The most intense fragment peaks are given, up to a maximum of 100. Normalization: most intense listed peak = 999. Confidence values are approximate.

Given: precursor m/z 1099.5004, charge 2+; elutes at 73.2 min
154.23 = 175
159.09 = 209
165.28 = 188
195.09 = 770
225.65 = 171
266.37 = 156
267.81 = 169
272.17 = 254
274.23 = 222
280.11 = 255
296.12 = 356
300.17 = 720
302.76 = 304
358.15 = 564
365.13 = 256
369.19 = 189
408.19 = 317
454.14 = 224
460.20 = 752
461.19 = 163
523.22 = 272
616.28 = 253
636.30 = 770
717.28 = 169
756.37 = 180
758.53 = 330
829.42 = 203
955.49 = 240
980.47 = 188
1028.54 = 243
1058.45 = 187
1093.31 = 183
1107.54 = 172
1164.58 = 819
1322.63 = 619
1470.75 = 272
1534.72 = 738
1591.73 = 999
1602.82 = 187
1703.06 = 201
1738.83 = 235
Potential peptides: {"IWC(cam)FGPDGTGPNFILDC(cam)TK": 0.90}
Mods: carbamidomethylation on C3 and carbamidomethylation on C17
Calculated monoisotopic mass: 2196.9972 Da
Precursor mass error: -5.0 ppm
Share of listed intensity explained: 51%
Protein: Eukaryotic translation elongation factor 2 (eEF2, P13060)
Protein's organism: Drosophila melanogaster
Measured neutral mass: 2196.986 Da
Residues the ladder does not order: I1-W2, P6-D7, G8-T9, P11-I14, C17-K19
Matched peaks:
| m/z | ion |
|---|---|
| 408.19 | y3 |
| 523.22 | y4 |
| 636.30 | y5 |
| 1107.54 | y9 |
| 1164.58 | y10 |
| 1322.63 | y12 |
| 1534.72 | y14 |
| 1591.73 | y15 |
| 1738.83 | y16 |
| 300.17 | b2 |
| 460.20 | b3 |
| 272.17 | a2 |
| 365.13 | C(cam)FG internal |
| 159.09 | Imm-W |

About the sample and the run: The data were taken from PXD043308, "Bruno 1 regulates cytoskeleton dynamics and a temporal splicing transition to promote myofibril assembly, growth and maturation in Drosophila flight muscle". Organism(s): Drosophila melanogaster. The digesting enzyme was trypsin. Mass spectrometer Q Exactive HF, fragmentation HCD.